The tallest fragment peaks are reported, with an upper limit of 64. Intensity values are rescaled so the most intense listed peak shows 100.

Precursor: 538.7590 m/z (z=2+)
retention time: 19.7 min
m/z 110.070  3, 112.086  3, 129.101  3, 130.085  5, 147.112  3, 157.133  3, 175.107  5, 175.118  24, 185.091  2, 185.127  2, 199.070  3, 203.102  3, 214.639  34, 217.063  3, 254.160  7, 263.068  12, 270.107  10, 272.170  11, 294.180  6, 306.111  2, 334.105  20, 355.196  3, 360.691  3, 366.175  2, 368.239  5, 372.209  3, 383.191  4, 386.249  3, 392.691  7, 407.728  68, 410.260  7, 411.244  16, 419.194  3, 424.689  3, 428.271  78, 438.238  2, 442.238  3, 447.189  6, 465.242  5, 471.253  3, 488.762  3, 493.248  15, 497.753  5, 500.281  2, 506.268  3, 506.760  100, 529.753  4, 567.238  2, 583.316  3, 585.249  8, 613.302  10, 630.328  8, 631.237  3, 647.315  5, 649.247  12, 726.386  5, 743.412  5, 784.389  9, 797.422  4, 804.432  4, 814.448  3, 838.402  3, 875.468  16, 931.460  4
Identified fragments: 175.118 = y1; 428.271 = y3; 630.328 = y5; 743.412 = y6; 372.209 = y6²⁺; 814.448 = y7; 407.728 = y7²⁺; 465.242 = y8²⁺; 263.068 = b2; 334.105 = b3; 447.189 = b4; 649.247 = b6; 410.260 = y3-H2O; 411.244 = y3-NH3; 613.302 = y5-NH3; 726.386 = y6-NH3; 797.422 = y7-NH3; 199.070 = b2-CH4SO; 270.107 = b3-CH4SO; 383.191 = b4-CH4SO; 585.249 = b6-CH4SO; 631.237 = b6-H2O; 838.402 = b8-CH4SO; 306.111 = a3; 419.194 = a4; 506.760 = p-CH4SO²⁺; 529.753 = p-H2O²⁺; 157.133 = int(AL-CO); 185.127 = int(AL); 254.160 = int(PR); 112.086 = imm(R-NH3)
Top candidate: M[Oxidation]N[Deamidated]ALSDPRR - 0.99
Modified residues: oxidation on M1 and deamidation on N2 | Molecular formula: C42H73N15O16S | Monoisotopic mass: 1075.5080 Da | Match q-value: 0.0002 | Protein: RagB/SusD domain protein (Fjoh_0404, A5FMX2) | Position in protein: 289-297 | Observed mass: 1075.503 Da | Order not fixed by the main ion series: S5-D6, P7-R8

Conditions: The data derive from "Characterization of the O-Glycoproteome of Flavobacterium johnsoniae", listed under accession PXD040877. Sample organism: Flavobacterium johnsoniae UW101. Recorded for this sample: strain: UW101; material: soluble fraction; extract: SDS-PAGE gel bands, trypsin digest. Cleavage enzyme: trypsin. Instrument for these spectra: Orbitrap Fusion Lumos.